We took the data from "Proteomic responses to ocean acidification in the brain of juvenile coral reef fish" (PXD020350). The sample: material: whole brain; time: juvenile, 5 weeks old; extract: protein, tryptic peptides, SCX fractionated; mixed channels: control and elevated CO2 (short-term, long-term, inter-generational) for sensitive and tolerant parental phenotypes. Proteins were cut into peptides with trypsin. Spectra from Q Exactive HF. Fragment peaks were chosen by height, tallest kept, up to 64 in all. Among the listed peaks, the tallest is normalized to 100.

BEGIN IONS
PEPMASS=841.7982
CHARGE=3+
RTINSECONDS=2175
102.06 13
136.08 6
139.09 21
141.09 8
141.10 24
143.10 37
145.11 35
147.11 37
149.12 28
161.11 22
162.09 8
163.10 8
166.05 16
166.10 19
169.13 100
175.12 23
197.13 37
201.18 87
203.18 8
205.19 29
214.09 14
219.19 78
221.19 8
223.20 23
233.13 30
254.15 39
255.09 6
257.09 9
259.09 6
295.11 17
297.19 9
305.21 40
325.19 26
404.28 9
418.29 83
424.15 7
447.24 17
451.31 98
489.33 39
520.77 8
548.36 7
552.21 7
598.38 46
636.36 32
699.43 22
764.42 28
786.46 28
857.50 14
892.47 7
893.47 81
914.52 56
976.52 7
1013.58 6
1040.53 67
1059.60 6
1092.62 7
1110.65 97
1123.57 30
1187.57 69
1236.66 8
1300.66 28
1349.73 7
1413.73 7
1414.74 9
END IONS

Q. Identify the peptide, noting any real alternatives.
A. [+304.2054]-LAM[+15.9949]QEFM[+15.9949]ILPVGASTFK[+304.2054] (confidence 99%)

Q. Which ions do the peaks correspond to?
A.
169.13  int. PV-CO
451.31  y1
1110.65  y8
418.29  b1
893.47  b5
1187.57  b7
1040.53  b6
914.52  y6
598.38  y2
305.21  cleaved tag
489.33  b2
254.15  int. PVG
197.13  int. PV
636.36  b3
1123.57  b7-CH4SO
1300.66  b8
786.46  y4
764.42  b4
325.19  int. PVGA
699.43  y3
295.11  int. FM[+15.9949]
857.50  y5
102.06  imm(E)
1414.74  b9 isotope
1236.66  b8-CH4SO
1413.73  b9
1349.73  b9-CH4SO
424.15  int. EFM[+15.9949]
552.21  int. M[+15.9949]QEF
1013.58  y7